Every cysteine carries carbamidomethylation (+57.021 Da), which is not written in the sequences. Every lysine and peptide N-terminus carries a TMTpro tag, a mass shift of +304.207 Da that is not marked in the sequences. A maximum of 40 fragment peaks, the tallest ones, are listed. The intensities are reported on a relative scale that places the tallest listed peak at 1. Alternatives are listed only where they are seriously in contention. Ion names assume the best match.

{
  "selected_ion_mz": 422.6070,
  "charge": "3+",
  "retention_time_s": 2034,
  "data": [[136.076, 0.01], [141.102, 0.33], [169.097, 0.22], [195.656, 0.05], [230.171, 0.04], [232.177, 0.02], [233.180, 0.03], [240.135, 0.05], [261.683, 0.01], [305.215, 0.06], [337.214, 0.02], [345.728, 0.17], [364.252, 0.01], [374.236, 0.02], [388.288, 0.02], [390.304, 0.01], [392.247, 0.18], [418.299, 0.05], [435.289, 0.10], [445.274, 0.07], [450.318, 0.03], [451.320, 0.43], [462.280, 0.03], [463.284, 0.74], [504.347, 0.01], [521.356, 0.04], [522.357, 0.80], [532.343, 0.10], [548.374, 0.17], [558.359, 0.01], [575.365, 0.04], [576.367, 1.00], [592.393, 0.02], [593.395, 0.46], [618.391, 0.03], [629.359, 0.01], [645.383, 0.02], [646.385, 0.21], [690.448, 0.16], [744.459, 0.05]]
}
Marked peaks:
  141.102 PA-CO internal
  169.097 PA internal
  240.135 PAA internal
  261.683 y2(2+)
  305.215 whole tag
  337.214 y4-NH3(2+)
  345.728 y4(2+)
  364.252 a1
  392.247 b1
  435.289 a2
  445.274 b2-H2O
  451.320 y1
  463.284 b2
  504.347 y2-H2O
  522.357 y2
  548.374 a3
  558.359 b3-H2O
  576.367 b3
  593.395 y3
  690.448 y4
  744.459 b5
Candidates: {"SALPAAK": "firm, 99%"}
Mods: only the fixed ones
Calculated mass: 1264.8000 Da
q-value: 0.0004
Protein: CaM kinase-like vesicle-associated protein (Camkv, Q3UHL1)
Position in protein: 460-466
Peptide ends: one end was not made by the enzyme
Order taken from the database: none

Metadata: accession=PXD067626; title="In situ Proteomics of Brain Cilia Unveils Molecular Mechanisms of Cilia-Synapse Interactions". The specimen is from Mus musculus. Sample details: extract: streptavidin-enriched biotinylated proteins; fraction: fraction 8. Digest: trypsin. Note that fragmentation was by HCD.